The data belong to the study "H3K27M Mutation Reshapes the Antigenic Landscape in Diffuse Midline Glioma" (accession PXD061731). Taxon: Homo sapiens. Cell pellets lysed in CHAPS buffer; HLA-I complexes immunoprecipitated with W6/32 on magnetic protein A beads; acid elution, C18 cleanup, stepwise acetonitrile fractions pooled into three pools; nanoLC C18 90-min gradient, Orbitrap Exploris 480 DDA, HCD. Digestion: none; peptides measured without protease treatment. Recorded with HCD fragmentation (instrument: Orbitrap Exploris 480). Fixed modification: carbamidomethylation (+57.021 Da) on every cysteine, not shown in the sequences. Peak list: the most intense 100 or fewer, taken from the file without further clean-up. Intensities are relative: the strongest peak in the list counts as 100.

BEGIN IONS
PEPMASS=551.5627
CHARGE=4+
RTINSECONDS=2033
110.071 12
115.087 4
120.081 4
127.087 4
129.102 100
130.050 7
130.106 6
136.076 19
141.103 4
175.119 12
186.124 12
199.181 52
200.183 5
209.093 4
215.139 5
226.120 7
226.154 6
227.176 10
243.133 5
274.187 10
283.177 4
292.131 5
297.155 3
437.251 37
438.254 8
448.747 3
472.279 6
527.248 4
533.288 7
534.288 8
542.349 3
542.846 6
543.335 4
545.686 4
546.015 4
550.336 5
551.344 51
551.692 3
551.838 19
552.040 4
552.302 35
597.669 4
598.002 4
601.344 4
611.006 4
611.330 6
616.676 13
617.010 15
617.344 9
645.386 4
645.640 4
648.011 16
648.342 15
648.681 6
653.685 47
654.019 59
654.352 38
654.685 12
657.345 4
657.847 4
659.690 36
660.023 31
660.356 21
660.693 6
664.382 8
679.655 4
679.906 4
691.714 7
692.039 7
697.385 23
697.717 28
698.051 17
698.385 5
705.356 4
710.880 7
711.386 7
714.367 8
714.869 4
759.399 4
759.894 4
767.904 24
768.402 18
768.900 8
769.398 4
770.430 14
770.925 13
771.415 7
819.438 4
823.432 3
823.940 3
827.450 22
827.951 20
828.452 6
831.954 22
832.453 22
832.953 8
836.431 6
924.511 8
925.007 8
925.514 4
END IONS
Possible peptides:
#1 LIEGKKNSLRVEGDNIYVR (0.99)
Mods: none | Chemical formula: C96H163N29O30 | Theoretical neutral mass: 2202.2121 Da | Precursor error: +4.4 ppm | Matched intensity: 50% | Species: Homo sapiens | Stretches of unproven order: S8-E12, G13-D14
Interpreted peaks:
175.119 → y1+
274.187 → y2+
437.251 → y3+
664.382 → y5+
836.431 → y7+
710.880 → y12++
767.904 → y13++
831.954 → y14++
597.669 → y15+++
924.511 → y16++
616.676 → y16+++
659.690 → y17+++
697.385 → y18+++
227.176 → b2+
770.430 → b14++
827.450 → b15++
823.432 → y14-NH3++
199.181 → a2+
186.124 → int GK
215.139 → int IE-CO
243.133 → int IE
136.076 → imm(Y)
200.183 → a2+ iso1
438.254 → y3+ iso1
598.002 → y15+++ iso1
617.010 → y16+++ iso1
617.344 → y16+++ iso2
660.023 → y17+++ iso1
660.356 → y17+++ iso2
660.693 → y17+++ iso3
697.717 → y18+++ iso1
698.051 → y18+++ iso2
698.385 → y18+++ iso3
711.386 → y12++ iso1
768.402 → y13++ iso1
768.900 → y13++ iso2
769.398 → y13++ iso3
770.925 → b14++ iso1
823.940 → y14-NH3++ iso1
827.951 → b15++ iso1
828.452 → b15++ iso2
832.453 → y14++ iso1
832.953 → y14++ iso2
925.007 → y16++ iso1
925.514 → y16++ iso2